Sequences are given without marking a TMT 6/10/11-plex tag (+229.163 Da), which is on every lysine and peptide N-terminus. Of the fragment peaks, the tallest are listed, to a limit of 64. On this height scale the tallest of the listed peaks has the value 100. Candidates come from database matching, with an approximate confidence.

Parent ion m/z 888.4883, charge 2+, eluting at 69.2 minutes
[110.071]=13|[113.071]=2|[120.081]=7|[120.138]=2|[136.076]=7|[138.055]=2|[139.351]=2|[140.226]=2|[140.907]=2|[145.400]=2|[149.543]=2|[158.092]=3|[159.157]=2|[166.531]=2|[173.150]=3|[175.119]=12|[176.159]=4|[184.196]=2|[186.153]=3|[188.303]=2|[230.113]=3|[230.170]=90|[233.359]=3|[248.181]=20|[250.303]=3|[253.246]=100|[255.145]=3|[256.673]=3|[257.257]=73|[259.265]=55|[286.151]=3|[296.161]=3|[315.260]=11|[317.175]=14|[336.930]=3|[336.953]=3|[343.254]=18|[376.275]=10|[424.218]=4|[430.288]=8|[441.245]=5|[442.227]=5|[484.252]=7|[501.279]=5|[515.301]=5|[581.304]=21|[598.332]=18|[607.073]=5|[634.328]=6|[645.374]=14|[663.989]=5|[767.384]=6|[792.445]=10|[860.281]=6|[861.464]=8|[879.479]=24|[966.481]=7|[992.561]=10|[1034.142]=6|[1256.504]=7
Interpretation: LSSAGFSIWPPTQR (99%)
PTMs: only the fixed ones; Theoretical neutral mass: 1774.9569 Da; Error: +2.9 ppm; Share of listed intensity explained: 41%; Cleavages seen: 9 of 13; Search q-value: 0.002; Source protein: WPP domain-containing protein (KIW84_051413, A0A9D4WM09); Position in protein: 29-42
Identified fragments:
[110.071]=13 = ?|[113.071]=2 = ?|[120.081]=7 = immonium F|[120.138]=2 = ?|[136.076]=7 = ?|[138.055]=2 = ?|[139.351]=2 = ?|[140.226]=2 = ?|[140.907]=2 = ?|[145.400]=2 = ?|[149.543]=2 = ?|[158.092]=3 = y1-NH3|[159.157]=2 = ?|[166.531]=2 = ?|[173.150]=3 = ?|[175.119]=12 = y1|[176.159]=4 = ?|[184.196]=2 = ?|[186.153]=3 = ?|[188.303]=2 = ?|[230.113]=3 = ?|[230.170]=90 = whole tag|[233.359]=3 = ?|[248.181]=20 = ?|[250.303]=3 = ?|[253.246]=100 = ?|[255.145]=3 = ?|[256.673]=3 = ?|[257.257]=73 = ?|[259.265]=55 = ?|[286.151]=3 = y2-NH3|[296.161]=3 = int PPT|[315.260]=11 = a1|[317.175]=14 = ?|[336.930]=3 = ?|[336.953]=3 = ?|[343.254]=18 = b1|[376.275]=10 = ?|[424.218]=4 = int PPTQ|[430.288]=8 = b2|[441.245]=5 = ?|[442.227]=5 = ?|[484.252]=7 = y4-NH3|[501.279]=5 = y4|[515.301]=5 = ?|[581.304]=21 = y5-NH3|[598.332]=18 = y5|[607.073]=5 = ?|[634.328]=6 = ?|[645.374]=14 = b5|[663.989]=5 = ?|[767.384]=6 = y6-NH3|[792.445]=10 = b6|[860.281]=6 = ?|[861.464]=8 = b7-H2O|[879.479]=24 = b7|[966.481]=7 = ?|[992.561]=10 = b8|[1034.142]=6 = ?|[1256.504]=7 = ?

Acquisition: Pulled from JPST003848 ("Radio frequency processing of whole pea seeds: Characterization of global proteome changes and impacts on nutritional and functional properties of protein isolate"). The sample was taken from Lathyrus oleraceus subsp. oleraceus. Conditions of this sample: material: seed protein isolate. Digestion enzyme: trypsin. Spectrometer: Q Exactive.